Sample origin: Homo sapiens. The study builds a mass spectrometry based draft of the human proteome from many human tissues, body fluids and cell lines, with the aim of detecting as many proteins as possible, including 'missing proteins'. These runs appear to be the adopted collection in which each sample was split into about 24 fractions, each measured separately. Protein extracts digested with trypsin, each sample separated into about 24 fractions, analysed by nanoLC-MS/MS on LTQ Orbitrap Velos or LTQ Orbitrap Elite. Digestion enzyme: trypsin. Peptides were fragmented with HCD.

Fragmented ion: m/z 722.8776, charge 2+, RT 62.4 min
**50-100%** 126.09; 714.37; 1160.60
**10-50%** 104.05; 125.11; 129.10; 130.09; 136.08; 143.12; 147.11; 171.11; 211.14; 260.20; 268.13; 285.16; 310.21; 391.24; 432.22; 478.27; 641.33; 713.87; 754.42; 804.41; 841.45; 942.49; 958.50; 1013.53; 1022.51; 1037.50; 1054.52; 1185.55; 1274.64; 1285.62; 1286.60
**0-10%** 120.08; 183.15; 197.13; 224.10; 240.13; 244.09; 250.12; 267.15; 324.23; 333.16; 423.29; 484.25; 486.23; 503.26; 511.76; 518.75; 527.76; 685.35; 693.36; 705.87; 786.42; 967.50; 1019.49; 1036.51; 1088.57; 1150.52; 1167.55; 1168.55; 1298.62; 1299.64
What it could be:
1. (ac)-KNFATSLYSMIK [firm]
PTMs: acetylation on the N-terminus; Monoisotopic mass: 1443.7432 Da; Intensity explained: 71%; Bonds covered: 11 of 11; Source protein: Annexin A5 (ANXA5, P08758); Organism: Homo sapiens; Precursor neutral mass: 1443.741 Da; Residues whose order the peaks leave open: none
Interpreted peaks: imm. M (104.05); imm. F (120.08); y1-H2O (129.10); y1-NH3 (130.09); imm. Y (136.08); a1 (143.12); y1 (147.11); b1 (171.11); y2 (260.20); b2-H2O (267.15); b2-NH3 (268.13); b2 (285.16); y3 (391.24); b3 (432.22); y4 (478.27); b8²⁺ (484.25); b4-NH3 (486.23); b4 (503.26); b9-H2O²⁺ (518.75); b9²⁺ (527.76); y5 (641.33); parent-H2O²⁺ (713.87); parent-NH3²⁺ (714.37); y6 (754.42); b7-H2O (786.42); b7 (804.41); y7 (841.45); y8 (942.49); y9 (1013.53); b9-H2O (1036.51); b9-NH3 (1037.50); b9 (1054.52); y10 (1160.60); b10-H2O (1167.55); b10-H2O M+1 (1168.55); b10 (1185.55); y11 (1274.64)